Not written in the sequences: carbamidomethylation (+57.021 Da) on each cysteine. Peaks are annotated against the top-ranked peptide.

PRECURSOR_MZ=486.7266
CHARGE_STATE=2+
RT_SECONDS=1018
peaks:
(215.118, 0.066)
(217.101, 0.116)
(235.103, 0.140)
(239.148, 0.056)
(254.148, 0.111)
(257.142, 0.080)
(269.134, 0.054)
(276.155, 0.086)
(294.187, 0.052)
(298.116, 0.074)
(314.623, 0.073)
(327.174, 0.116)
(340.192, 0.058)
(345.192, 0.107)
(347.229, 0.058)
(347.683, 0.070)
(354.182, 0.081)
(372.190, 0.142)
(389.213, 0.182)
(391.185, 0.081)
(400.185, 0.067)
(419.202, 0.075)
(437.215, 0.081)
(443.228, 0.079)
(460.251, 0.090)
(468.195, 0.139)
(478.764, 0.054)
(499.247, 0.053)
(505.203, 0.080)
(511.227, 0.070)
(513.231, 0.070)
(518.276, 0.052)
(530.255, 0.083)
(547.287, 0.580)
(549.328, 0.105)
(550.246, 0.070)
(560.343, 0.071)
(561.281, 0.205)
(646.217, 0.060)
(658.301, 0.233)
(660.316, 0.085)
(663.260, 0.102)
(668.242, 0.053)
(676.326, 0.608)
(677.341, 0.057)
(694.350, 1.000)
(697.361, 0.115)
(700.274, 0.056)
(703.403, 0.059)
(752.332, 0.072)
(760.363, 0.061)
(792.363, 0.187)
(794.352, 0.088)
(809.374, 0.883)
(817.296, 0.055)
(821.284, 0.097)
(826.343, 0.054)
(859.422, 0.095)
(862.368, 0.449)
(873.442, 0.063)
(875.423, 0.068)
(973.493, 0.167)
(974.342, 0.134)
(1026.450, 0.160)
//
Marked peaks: 347.683 y6^2+, 372.190 y3-NH3, 389.213 y3, 443.228 y4-NH3, 460.251 y4, 530.255 y5-NH3, 547.287 y5, 694.350 y6, 792.363 y7-NH3, 809.374 y7, 826.343 b7
Peptide call: YDFSANQK (prob. 99%)
Modified residues: none | Chemical formula: C43H61N11O15 | Calculated mass: 971.4349 Da | Mass error: +3.9 ppm | Bond coverage: 6 of 7 | Protein: Acyl-CoA reductase (LuxC) (SAMN05444388_105207, A0A1M5P254) | Residues: 83-90 | Precursor neutral mass: 971.439 Da

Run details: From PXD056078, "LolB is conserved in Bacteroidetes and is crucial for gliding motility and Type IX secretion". The biological source of the sample is Flavobacterium johnsoniae. The digest was prepared with trypsin. MS instrument: timsTOF Pro.